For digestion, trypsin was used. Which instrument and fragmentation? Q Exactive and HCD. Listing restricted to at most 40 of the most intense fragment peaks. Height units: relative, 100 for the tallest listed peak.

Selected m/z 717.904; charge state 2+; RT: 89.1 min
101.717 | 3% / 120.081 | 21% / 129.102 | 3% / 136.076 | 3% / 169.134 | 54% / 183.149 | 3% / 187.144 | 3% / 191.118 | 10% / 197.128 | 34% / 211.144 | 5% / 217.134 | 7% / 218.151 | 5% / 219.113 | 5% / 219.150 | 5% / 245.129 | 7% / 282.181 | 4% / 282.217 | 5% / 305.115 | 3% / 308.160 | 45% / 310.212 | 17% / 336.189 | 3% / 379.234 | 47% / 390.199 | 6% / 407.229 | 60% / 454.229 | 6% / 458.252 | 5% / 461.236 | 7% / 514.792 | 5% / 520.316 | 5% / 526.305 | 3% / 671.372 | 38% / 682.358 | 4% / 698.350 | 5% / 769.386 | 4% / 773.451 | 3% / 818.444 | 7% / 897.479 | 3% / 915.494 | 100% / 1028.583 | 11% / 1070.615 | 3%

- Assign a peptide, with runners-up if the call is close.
  - [Gln->pyro-Glu]-QVPVLPFPLAGDAK (99%)

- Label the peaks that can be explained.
  218.151 [y2], 390.199 [y4], 461.236 [y5], 671.372 [y7], 336.189 [y7++], 818.444 [y8], 915.494 [y9], 458.252 [y9++], 1028.583 [y10], 514.792 [y10++], 308.160 [b3], 407.229 [b4], 520.316 [b5], 129.102 [y1-H2O], 897.479 [y9-H2O], 379.234 [a4], 169.134 [VP-CO internal], 183.149 [LP-CO internal], 197.128 [VP internal], 211.144 [LP internal], 217.134 [PF-CO internal], 245.129 [PF internal], 282.181 [PLA internal], 310.212 [PVL internal], 454.229 [PLAGD internal], 526.305 [PFPLA internal], 120.081 [imm(F)]

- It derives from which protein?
  Apolipophorin (PSYICH_LOCUS3168, A0A9P0CET2), residues 971 to 984.

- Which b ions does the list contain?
  b3, b4 and b5.

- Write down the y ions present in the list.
  y2, y4, y5, y7, y8, y9 and y10.